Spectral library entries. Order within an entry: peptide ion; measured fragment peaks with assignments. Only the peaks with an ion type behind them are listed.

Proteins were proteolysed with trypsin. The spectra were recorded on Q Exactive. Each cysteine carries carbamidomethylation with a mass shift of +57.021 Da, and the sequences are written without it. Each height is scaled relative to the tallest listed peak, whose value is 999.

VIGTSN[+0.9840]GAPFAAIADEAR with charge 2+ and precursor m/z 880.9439
175.120 <96> <y1>; 185.165 <373> <a2>; 213.160 <158> <b2>; 244.096 <27> <int. N[+0.9840]GA>; 246.157 <35> <y2>
270.183 <35> <b3>; 371.233 <31> <b4>; 375.203 <102> <y3>; 530.779 <129> <y10++>; 561.264 <175> <y5>
674.354 <131> <y6>; 683.346 <39> <b8-H2O>; 745.386 <155> <y7>; 765.865 <44> <y16-H2O++>; 816.431 <132> <y8>
963.505 <37> <y9>; 1060.548 <999> <y10>; 1131.590 <130> <y11>; 1188.608 <249> <y12>; 1303.634 <247> <y13>
1390.666 <317> <y14>; 1548.737 <226> <y16>
Estimated probability: 0.99